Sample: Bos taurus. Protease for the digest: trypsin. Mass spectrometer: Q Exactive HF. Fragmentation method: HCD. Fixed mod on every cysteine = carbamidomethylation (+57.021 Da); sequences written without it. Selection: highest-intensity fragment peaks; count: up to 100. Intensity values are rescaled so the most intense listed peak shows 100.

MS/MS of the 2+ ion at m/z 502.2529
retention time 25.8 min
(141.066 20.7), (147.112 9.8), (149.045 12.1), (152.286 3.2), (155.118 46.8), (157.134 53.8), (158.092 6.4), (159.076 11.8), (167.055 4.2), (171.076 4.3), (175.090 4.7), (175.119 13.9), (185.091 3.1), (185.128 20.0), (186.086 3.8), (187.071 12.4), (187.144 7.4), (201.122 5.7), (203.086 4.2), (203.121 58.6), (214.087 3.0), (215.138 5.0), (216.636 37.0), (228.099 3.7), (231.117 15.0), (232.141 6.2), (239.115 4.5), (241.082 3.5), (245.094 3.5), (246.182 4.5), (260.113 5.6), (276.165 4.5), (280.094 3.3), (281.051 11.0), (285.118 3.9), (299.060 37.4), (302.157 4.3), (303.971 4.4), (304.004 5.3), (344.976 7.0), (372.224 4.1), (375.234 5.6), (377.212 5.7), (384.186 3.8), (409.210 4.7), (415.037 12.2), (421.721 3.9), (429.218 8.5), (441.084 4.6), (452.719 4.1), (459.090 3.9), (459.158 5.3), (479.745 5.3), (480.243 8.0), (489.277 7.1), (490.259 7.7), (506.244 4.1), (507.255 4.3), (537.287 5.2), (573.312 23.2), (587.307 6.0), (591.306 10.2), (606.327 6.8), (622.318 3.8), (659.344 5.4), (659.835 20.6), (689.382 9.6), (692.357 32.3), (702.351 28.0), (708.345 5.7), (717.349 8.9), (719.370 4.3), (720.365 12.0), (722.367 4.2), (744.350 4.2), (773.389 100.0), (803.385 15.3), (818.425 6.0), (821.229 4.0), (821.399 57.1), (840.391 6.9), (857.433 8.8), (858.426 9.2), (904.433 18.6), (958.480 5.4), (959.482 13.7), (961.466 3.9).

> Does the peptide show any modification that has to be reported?
No modification to report.

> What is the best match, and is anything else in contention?
- VMAENNLGR | 0.99

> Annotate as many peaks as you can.
mz,ion
158.09,y1-NH3
175.12,y1
203.12,a2
231.12,b2
232.14,y2
302.16,b3
452.72,y8 2+
573.31,y5
702.35,y6
773.39,y7
904.43,y8

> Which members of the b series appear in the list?
b2 and b3.

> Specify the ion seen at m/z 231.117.
At m/z 231.117 the ion is b2, which denotes the first 2 residues (VM), charge 1+.

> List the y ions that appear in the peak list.
y1, y2, y5, y6, y7 and y8.

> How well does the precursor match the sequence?
Expected m/z 502.2531; deviation -0.4 ppm.